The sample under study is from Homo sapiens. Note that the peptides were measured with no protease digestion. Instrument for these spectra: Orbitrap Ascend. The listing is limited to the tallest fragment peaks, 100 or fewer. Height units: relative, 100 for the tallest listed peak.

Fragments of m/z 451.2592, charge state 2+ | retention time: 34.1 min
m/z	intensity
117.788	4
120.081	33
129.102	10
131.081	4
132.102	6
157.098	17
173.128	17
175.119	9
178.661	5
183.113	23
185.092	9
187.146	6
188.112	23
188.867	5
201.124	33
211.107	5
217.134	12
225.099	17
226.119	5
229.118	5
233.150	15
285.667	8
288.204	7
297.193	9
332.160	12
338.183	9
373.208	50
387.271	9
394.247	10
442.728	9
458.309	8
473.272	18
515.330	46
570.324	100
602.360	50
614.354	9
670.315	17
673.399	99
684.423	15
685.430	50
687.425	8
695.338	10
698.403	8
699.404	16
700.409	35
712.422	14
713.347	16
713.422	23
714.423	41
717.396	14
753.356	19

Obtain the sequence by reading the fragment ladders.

The neutral mass calculated from the precursor m/z 451.2592 and charge 2+ is 900.504 Da.

y ions: C-terminus first, starting mass water plus a proton (19.018):
y1 175.119: +156.101 = R
y2 288.204: +113.085 = L/I
y3 387.271: +99.067 = V
y4 458.309: +71.038 = A
y5 515.330: +57.021 = G
y6 602.360: +87.030 = S
y7 673.399: +71.039 = A
Going from the last y ion to the whole peptide (MH+): 228.11 = a mass that would fit D + L/I, or E + V, or M + P

Partial sequence: [228.11 Da]ASGAVLR. L stands for leucine or isoleucine, which have the same mass.

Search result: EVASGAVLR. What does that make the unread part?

228.11: EV, 228.111 by calculation
Its calculated mass is 900.503 Da, and the precursor gives 900.504.

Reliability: secure
Fragment matches:
175.119	y1
201.124	a2
211.107	b2-H2O
229.118	b2
288.204	y2
387.271	y3
458.309	y4
515.330	y5
602.360	y6
673.399	y7